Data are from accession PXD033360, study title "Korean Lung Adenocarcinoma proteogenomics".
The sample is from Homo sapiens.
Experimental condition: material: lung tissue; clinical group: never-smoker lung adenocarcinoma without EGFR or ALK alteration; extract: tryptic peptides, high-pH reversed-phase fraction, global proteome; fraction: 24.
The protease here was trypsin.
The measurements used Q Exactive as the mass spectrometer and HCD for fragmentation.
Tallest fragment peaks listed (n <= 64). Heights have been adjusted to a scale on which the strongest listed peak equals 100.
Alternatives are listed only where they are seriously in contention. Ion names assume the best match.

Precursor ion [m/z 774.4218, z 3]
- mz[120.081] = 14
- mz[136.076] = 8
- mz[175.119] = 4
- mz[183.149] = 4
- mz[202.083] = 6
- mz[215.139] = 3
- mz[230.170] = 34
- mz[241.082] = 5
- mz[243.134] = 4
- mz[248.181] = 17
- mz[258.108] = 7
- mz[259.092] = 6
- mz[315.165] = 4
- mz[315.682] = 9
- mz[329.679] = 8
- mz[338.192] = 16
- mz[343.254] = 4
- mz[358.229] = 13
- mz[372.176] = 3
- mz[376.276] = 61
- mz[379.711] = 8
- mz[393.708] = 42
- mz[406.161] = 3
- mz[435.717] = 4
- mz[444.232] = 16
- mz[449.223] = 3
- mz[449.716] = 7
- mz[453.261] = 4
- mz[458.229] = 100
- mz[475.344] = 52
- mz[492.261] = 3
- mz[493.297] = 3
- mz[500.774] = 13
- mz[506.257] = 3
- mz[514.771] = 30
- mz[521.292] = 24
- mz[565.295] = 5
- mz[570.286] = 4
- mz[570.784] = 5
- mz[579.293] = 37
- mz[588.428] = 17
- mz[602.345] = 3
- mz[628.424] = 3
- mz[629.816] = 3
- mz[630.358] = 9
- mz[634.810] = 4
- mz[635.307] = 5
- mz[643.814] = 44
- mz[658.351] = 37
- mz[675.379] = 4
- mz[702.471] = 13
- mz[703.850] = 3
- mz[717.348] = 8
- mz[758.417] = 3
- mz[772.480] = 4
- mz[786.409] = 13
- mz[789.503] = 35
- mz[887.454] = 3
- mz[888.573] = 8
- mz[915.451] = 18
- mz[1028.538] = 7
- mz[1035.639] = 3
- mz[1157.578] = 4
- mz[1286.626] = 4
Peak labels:
376.28 → y1 +K(+229.16)
475.34 → y2 +V
588.43 → y3 +L
702.47 → y4 +N
789.50 → y5 +S
888.57 → y6 +V
1035.64 → y7 +F
358.23 → b1 +(+229.16)-Q
521.29 → b2 +Y
658.35 → b3 +H
329.68 → b3++
786.41 → b4 +Q
393.71 → b4++
915.45 → b5 +E
458.23 → b5++
1028.54 → b6 +I
514.77 → b6++
1157.58 → b7 +E
579.29 → b7++
1286.63 → b8 +E
643.81 → b8++
717.35 → b9++ +F
772.48 → y5-NH3
449.22 → b5-H2O++
449.72 → b5-NH3++
506.26 → b6-NH3++
570.29 → b7-H2O++
570.78 → b7-NH3++
634.81 → b8-H2O++
635.31 → b8-NH3++
493.30 → a2
630.36 → a3
758.42 → a4
887.45 → a5
202.08 → internal-SN
215.14 → internal-EI-CO
241.08 → internal-EE-H2O
243.13 → internal-EI
258.11 → internal-QE
259.09 → internal-EE
315.17 → internal-SNL
372.18 → internal-EIE
406.16 → internal-EEF
120.08 → immonium F
136.08 → immonium Y
230.17 → cleaved tag
Assignment: (+229.16)-QYHQEIEEFVSNLVK(+229.16) (0.99)
Chemical formula: C100[13C]8H167N23[15N]2O31; Calculated mass: 2320.2469 Da; Bond coverage: 14 of 14; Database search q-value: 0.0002; Protein match: Zinc finger CCHC domain-containing protein 8 (ZCCHC8, Q6NZY4); Taxon: Homo sapiens; Precursor neutral mass: 2320.244 Da; Stretches of unproven order: none